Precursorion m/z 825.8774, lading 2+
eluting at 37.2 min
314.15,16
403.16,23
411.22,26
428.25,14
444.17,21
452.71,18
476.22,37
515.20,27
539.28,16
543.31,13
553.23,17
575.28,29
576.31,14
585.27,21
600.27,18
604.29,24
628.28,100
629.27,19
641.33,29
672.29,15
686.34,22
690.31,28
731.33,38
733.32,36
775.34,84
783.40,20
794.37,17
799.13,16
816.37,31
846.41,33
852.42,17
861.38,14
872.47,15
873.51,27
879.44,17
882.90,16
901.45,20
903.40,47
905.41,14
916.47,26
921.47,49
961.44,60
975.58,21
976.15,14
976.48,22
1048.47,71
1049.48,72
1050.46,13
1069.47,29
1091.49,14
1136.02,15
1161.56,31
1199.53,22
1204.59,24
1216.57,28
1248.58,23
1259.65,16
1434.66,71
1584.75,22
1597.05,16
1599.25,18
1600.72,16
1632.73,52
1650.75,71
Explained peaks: 775.34 is y12++ | 1049.48 is y8+ isotope | 1434.66 is y11+ | 1048.47 is y8+ | 961.44 is y7+ | 476.22 is y3+ | 733.32 is y5+ | 846.41 is y6+ | 1161.56 is y9+ | 690.31 is b6+ | 604.29 is y4+ | 1248.58 is y10+ | 403.16 is b3+ | 585.27 is b5-H2O+ | 672.29 is b6-H2O+
ID: TDWSLSDLEQWDR
Posterior probability: 99%
Elemental formula: C72H103N19O26 | Calculated mass: 1649.7322 Da | Species: Mus musculus

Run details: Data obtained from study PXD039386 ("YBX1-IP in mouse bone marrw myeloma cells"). Species of origin: Mus musculus. Sample details: material: bone marrow myeloma cells; treatment: immunoprecipitation with anti-YBX1 antibody; extract: YBX1 immunoprecipitate, in-gel trypsin digest. For digestion, trypsin was used. Fragmentation: CID; instrument: Q Exactive HF.